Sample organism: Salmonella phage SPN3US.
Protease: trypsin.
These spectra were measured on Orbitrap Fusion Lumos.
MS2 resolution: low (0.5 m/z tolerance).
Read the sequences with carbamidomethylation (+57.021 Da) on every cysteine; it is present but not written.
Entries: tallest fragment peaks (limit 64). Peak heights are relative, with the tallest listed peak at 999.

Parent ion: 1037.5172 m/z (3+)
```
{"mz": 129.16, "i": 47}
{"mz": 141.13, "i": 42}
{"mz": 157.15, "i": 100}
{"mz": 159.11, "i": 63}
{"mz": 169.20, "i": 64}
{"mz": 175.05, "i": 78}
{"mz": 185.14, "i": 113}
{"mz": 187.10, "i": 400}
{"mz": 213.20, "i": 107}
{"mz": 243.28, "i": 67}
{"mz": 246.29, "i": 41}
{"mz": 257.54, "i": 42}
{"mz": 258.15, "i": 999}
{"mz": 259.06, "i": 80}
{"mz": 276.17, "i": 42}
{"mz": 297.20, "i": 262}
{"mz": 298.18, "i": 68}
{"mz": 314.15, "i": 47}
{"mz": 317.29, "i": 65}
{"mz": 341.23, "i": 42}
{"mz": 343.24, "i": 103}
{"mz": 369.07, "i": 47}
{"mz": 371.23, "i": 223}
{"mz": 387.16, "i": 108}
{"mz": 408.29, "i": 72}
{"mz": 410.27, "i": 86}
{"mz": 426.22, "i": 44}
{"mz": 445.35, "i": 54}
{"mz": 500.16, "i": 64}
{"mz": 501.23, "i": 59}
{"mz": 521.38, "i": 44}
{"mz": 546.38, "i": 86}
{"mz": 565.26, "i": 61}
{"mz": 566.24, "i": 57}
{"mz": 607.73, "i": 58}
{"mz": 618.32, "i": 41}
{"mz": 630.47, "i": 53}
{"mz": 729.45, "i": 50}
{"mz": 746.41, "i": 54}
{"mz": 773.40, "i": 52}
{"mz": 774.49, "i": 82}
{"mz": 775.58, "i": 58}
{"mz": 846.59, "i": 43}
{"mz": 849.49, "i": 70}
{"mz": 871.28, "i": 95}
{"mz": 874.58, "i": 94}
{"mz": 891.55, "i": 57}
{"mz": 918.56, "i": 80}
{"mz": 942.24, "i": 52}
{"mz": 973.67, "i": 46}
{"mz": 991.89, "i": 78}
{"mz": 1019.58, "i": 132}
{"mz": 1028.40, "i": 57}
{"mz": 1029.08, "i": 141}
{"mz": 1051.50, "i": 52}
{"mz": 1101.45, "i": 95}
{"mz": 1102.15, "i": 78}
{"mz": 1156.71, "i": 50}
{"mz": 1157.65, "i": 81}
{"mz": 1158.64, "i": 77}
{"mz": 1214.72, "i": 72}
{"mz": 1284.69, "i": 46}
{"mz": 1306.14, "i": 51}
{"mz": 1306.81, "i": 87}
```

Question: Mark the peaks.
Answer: 246.29 = y2, 317.29 = y3, 445.35 = y4, 546.38 = y5, 746.41 = y7, 874.58 = y8, 1214.72 = y12, 849.49 = y17^2+, 942.24 = y19^2+, 1101.45 = y22^2+, 1306.14 = y26^2+, 871.28 = y26^3+, 187.10 = b2, 258.15 = b3, 371.23 = b4, 500.16 = b5, 129.16 = y1-18, 729.45 = y7-17, 891.55 = b9-18, 343.24 = a4

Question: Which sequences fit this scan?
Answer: DAAIEPAQIGYVNAHGTSTPAGDKAETQAVK
How sure: 99%

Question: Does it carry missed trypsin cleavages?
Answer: Yes, 1; the enzyme did not cut after K24.

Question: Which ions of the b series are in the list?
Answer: b2, b3, b4 and b5.

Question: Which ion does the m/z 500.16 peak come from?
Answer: m/z 500.16 is labelled b5, which refers to the first 5 residues (DAAIE), charge 1+.

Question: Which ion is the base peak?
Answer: Ion b3 is the peak at m/z 258.15: the first 3 residues (DAA), charge 1+.